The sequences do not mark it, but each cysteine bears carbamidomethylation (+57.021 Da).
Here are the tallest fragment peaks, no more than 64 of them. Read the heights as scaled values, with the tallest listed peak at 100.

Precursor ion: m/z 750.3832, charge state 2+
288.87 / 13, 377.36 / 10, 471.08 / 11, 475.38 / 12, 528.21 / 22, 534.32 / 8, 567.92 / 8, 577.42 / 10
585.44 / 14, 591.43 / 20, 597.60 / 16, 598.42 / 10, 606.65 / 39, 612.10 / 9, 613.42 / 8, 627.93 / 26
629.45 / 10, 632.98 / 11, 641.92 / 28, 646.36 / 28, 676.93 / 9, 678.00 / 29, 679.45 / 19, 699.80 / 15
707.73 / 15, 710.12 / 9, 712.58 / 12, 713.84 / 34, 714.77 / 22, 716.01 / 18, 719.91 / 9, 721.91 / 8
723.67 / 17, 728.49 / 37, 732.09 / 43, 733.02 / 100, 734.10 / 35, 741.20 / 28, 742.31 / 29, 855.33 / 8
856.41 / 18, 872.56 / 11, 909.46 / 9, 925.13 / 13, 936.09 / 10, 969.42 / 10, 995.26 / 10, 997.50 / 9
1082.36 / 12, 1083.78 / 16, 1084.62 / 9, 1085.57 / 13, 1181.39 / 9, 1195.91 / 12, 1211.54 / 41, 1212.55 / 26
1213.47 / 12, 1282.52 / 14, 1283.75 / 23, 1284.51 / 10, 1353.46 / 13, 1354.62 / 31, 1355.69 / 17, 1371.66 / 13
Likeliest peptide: TWQGRPENIEAAK
Match probability: 0.99
Cleavages seen: 7 of 12
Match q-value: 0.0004
Protein match: Fructose-bisphosphate aldolase (KP509_01G019500, A0A8T2VMJ6)
Protein positions: 341-353
Neutral mass: 1498.752 Da
Order not shown by the fragments: T1-R5, P6-E7
Annotated peaks:
mz,ion
1211.54,b10+
606.65,y11++ or b10++
1282.52,b11+
1353.46,b12+
1082.36,b9+
629.45,b5+
969.42,b8+
855.33,b7+

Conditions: organism=Ceratopteris richardii. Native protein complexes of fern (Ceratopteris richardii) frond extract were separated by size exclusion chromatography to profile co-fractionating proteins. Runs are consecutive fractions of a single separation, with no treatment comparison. Sample details: run type: fraction series; material: frond extract; extract: native extract, size exclusion chromatography. Digestion: trypsin. Spectrometer: Orbitrap Fusion. Fragment masses are of low resolution, good to about 0.5 m/z.